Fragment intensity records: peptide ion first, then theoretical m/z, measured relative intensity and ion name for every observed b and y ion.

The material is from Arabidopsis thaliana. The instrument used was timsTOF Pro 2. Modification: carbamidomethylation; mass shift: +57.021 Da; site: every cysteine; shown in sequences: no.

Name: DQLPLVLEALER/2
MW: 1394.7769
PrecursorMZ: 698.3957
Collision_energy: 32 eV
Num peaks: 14
244.093 41 b2
357.177 91 b3
417.246 60 y3
488.283 85 y4
567.314 97 b5
617.325 66 y5
666.382 58 b6
730.409 73 y6
779.466 67 b7
829.478 54 y7
908.509 84 b8
942.562 53 y8
1039.615 85 y9
1152.699 100 y10

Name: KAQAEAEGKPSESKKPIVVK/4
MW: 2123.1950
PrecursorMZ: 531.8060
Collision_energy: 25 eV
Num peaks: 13
278.197 100 y5++
449.808 10 y8++
555.386 43 y5
599.315 57 b6
606.372 59 y11++
683.481 29 y6
698.930 42 y13++
721.368 63 b14++
728.357 46 b7
763.451 53 y14++
785.379 48 b8
913.474 75 b9
1313.633 4 b13

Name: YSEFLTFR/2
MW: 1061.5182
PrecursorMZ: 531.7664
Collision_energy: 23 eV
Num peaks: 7
322.187 64 y2
380.145 58 b3
423.235 53 y3
536.319 16 y4
683.388 28 y5
812.430 100 y6
899.462 79 y7

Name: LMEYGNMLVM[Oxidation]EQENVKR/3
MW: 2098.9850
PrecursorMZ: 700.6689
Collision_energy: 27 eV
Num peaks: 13
245.132 81 b2
374.174 63 b3
402.282 61 y3
537.238 55 b4
594.259 18 b5
631.332 81 y10++
696.852 85 y11++
753.874 99 y12++
782.385 100 y13++
863.916 91 y14++
928.438 82 y15++
993.958 87 y16++
1148.573 37 y9

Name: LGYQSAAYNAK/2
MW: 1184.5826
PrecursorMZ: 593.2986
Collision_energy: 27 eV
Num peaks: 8
462.235 91 b4
566.293 39 y5
637.330 68 y6
724.362 100 y7
852.421 48 y8
854.404 34 b8
1015.484 19 y9
1072.506 55 y10

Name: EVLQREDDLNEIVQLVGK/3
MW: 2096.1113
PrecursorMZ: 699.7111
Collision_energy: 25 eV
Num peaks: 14
500.295 7 y9++
544.345 63 y5
606.796 100 b10++
626.362 36 b5
643.414 76 y6
671.318 69 b11++
727.860 80 b12++
756.498 92 y7
777.394 16 b13++
935.007 83 y16++
985.458 19 b8
1098.543 26 b9
1227.694 31 y11
1341.628 80 b11

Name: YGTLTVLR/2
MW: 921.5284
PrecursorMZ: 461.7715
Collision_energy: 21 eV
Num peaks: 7
322.140 24 b3
387.271 23 y3
435.224 22 b4
488.319 100 y4
601.403 29 y5
702.451 25 y6
759.472 24 y7

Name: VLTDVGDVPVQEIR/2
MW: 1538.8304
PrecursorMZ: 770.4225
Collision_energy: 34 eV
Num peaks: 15
417.246 70 y3
429.234 90 b4
528.303 94 b5
545.304 40 y4
585.324 23 b6
644.373 48 y5
700.351 72 b7
741.425 62 y6
799.420 86 b8
840.494 100 y7
955.521 48 y8
1012.542 20 y9
1111.611 67 y10
1226.638 16 y11
1252.642 41 b12

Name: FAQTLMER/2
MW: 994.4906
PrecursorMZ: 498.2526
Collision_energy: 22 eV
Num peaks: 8
304.162 46 y2
435.202 64 y3
448.219 28 b4
548.286 78 y4
561.303 54 b5
649.334 100 y5
777.392 46 y6
848.429 43 y7

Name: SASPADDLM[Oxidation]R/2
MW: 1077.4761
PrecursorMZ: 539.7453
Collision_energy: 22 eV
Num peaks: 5
529.225 71 b6
665.292 89 y5
736.329 62 y6
833.382 43 y7
920.414 100 y8